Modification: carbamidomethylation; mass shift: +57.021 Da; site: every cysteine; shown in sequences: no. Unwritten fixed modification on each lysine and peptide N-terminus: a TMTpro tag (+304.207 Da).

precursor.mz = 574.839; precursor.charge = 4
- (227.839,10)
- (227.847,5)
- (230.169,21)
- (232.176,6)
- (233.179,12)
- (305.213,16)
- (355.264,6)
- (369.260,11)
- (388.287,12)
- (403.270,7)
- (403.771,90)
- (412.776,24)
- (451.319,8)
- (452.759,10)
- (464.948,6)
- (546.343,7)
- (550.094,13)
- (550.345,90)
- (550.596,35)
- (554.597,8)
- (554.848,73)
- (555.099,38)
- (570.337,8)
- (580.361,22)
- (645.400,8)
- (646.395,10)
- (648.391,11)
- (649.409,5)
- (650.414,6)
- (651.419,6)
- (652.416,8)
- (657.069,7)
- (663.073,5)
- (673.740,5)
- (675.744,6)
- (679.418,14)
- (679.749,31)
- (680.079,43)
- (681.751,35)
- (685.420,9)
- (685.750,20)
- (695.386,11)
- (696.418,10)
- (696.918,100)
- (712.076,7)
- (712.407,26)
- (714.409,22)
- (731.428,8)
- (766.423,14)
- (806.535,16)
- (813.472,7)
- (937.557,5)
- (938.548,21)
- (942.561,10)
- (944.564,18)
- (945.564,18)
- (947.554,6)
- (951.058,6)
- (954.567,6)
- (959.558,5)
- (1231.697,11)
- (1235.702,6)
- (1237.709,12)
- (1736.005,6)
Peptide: KS[Phospho]PPKADEK
Confidence in the match: 99%
PTMs: phosphorylation on S2; Molecular formula: C75[13C]28H175N16[15N]8O30P; Calculated monoisotopic mass: 2295.3346 Da; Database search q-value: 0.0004; Protein: Peptidyl-prolyl cis-trans isomerase G (PPIG, Q13427); Protein positions: 289-297; Precursor neutral mass: 2295.327 Da; Order not shown by the fragments: P4-K5
Fragment ions:
- y1, 451.319
- y2, 580.361
- y3, 695.386
- y4, 766.423
- y6++, 648.391
- y7++, 696.918
- y7+++, 464.948
- b1++, 369.260
- b2++, 452.759
- y8-H3PO4++, 731.428
- b2-H3PO4, 806.535
- b2-H3PO4++, 403.771
- parent-H3PO4++++, 550.345
- parent-H2O++++, 570.337
- int(PPKAD), 813.472
- whole tag, 305.213
- parent-H3PO4++++ iso1, 550.596

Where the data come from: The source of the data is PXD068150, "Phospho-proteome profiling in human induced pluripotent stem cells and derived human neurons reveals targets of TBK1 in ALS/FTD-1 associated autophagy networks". Source species: Homo sapiens. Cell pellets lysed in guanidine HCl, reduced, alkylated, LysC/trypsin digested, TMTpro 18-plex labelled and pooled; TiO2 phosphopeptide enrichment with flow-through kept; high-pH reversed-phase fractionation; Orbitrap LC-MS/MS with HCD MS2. Sample details: method: TMTpro 18-plex, Orbitrap HCD MS2. The peptides come from proteins digested with trypsin. Tandem mass spectra were obtained by HCD.